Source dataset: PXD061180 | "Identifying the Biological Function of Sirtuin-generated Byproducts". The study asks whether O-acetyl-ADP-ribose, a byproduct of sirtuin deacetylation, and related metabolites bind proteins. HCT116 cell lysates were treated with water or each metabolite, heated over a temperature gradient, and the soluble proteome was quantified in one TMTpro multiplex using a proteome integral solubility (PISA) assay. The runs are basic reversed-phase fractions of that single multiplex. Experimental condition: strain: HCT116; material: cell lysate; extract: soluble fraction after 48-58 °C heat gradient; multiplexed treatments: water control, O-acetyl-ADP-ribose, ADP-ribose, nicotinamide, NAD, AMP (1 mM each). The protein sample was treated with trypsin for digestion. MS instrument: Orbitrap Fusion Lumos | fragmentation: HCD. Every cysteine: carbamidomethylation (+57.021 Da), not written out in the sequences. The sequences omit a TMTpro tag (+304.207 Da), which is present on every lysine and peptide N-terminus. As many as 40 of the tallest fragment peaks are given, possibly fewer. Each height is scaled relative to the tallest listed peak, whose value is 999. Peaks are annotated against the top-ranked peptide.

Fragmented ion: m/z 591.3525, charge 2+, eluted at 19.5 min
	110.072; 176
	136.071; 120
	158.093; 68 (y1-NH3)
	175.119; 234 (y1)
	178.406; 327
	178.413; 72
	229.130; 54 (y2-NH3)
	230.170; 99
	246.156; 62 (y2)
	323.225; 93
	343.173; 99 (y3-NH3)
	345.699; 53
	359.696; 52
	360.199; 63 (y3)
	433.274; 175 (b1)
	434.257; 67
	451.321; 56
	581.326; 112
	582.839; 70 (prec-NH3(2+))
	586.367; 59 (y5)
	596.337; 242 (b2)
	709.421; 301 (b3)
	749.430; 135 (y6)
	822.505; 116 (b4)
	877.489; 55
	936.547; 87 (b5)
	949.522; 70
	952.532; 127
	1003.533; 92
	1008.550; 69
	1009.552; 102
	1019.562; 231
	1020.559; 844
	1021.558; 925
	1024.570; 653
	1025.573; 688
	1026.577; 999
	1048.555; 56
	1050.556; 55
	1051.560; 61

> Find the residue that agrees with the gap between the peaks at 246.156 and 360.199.
Difference 114.043, in line with asparagine (N) (residue mass 114.043).

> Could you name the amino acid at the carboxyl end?
Arginine (R)

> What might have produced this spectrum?
  QYLINAR - 99%

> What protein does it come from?
Poly(rC)-binding protein 1 (PCBP1, Q15365), residues 340 to 346; number of other genes with the same peptide: 1.